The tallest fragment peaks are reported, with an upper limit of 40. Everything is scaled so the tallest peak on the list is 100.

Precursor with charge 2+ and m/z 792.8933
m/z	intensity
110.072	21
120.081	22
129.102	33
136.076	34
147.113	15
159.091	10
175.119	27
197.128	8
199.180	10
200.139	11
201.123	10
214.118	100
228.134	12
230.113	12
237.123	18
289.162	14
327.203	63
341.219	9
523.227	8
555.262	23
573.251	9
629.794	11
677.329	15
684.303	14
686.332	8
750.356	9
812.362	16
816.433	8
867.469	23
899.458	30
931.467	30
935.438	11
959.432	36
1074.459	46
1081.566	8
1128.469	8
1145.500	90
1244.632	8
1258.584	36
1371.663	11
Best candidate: VNLLADFQEHENR (near certain)
Precursor error: +1.8 ppm
Matched intensity: 68%
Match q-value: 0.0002
Neutral mass: 1583.772 Da
Marked peaks: imm H = 110.072; imm F = 120.081; y1 = 175.119; int NL-28 = 200.139; b2 = 214.118; int NL = 228.134; y2 = 289.162; b3 = 327.203; int NLL = 341.219; y4 = 555.262; y9^2+ = 573.251; y10^2+ = 629.794; y11-18^2+ = 677.329; y5 = 684.303; y11^2+ = 686.332; y6 = 812.362; y7 = 959.432; y8 = 1074.459; y9-17 = 1128.469; y9 = 1145.500; y10 = 1258.584; y11 = 1371.663

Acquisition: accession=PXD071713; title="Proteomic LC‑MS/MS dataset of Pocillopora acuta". This one is from Pocillopora acuta. Recorded for this sample: material: whole larvae (pool of 10); time: stage 4 settler. Proteins were cut into peptides with trypsin. Recorded with HCD fragmentation (instrument: Q Exactive HF).